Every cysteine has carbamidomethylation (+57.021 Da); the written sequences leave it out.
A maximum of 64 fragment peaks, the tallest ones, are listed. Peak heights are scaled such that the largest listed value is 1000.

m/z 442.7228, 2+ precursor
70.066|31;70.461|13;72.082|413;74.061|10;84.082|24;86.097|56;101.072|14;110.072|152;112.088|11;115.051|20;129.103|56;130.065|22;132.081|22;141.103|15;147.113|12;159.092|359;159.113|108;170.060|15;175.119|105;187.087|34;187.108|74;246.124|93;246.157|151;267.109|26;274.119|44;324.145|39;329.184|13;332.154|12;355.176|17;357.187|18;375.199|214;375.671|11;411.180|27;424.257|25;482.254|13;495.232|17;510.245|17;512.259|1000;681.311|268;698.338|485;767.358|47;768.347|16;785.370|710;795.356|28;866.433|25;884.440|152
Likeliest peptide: VSWHEAR
Estimated confidence: confident, 99%
Formula: C39H57N13O11; Theoretical neutral mass: 883.4300 Da; Error: +1.1 ppm; Matched intensity: 91%; Bonds covered: 6 of 6; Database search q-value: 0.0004; Order not shown by the fragments: none
Annotated peaks: 512.26 y4+ | 785.37 y6+ | 698.34 y5+ | 72.08 imm(V) | 159.09 imm(W) | 681.31 y5-NH3+ | 375.20 y3+ | 884.44 prec+ | 110.07 imm(H) | 246.16 y2+ | 159.11 a2+ | 175.12 y1+ | 246.12 int(SW-CO) | 187.11 b2+ | 767.36 y6-H2O+ | 274.12 int(SW) | 324.15 int(WH) | 411.18 int(SWH) | 267.11 int(HE) | 357.19 y3-H2O+ | 510.25 b4+ | 495.23 y4-NH3+ | 355.18 b3-H2O+ | 768.35 y6-NH3+ | 482.25 a4+ | 112.09 imm(R-NH3)

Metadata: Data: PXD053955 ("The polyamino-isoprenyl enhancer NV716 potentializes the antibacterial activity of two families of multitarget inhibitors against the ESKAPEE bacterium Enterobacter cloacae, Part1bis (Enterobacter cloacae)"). The sample comes from Enterobacter cloacae. Recorded for this sample: strain: ATCC 23355; material: cell lysate; extract: streptavidin enrichment of click-labelled proteins. Proteolytic enzyme: trypsin. The data come from Q Exactive Plus. The software merged each recognised isotope cluster into one peak at charge 1.